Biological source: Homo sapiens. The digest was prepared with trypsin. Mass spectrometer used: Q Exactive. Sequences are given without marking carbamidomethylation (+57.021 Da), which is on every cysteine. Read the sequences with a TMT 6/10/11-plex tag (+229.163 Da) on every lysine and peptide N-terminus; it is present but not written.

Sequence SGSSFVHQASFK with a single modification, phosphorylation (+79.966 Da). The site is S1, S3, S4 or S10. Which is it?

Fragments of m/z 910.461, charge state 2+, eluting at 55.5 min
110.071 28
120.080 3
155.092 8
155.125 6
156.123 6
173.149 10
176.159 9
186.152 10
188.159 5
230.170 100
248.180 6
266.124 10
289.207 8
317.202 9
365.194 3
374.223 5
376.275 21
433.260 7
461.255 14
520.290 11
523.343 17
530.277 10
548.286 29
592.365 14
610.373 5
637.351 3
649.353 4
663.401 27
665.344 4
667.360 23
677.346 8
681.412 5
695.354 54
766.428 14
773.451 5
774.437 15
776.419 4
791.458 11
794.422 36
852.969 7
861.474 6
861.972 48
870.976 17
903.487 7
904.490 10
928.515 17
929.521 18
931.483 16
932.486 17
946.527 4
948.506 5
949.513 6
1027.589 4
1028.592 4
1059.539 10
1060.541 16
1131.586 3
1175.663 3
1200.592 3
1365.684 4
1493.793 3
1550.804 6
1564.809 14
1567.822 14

For b4 at 548.286, b5 at 695.354 and b6 at 794.422, S10 gives a match and placement on S4 gives none. Modification at S10 explains b4 at 548.286, b5 at 695.354 and b6 at 794.422; modification at S3 does not. There is a fit between b4 at 548.286, b5 at 695.354 and b6 at 794.422 and S10, and none between b4 at 548.286, b5 at 695.354 and b6 at 794.422 and S1. The modified residue is S10: SGSSFVHQAS(+79.97)FK.

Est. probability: 99%
Interpreted peaks: 110.07: imm(H), 120.08: imm(F), 230.17: whole tag, 266.12: internal-HQ, 289.21: a1, 317.20: b1, 365.19: internal-VHQ, 374.22: b2, 376.28: y1, 433.26: a3, 461.26: b3, 520.29: a4, 523.34: y2, 530.28: b8 2+, 548.29: b4, 592.37: y3-H3PO4, 663.40: y4-H3PO4, 667.36: a5, 677.35: b5-H2O, 695.35: b5, 766.43: a6, 776.42: b6-H2O, 791.46: y5-H3PO4, 794.42: b6, 861.47: precursor-H3PO4 2+, 903.49: a7, 928.52: y6-H3PO4, 929.52: y6-H3PO4 13C, 931.48: b7, 932.49: b7 13C, 1027.59: y7-H3PO4, 1028.59: y7-H3PO4 13C, 1059.54: b8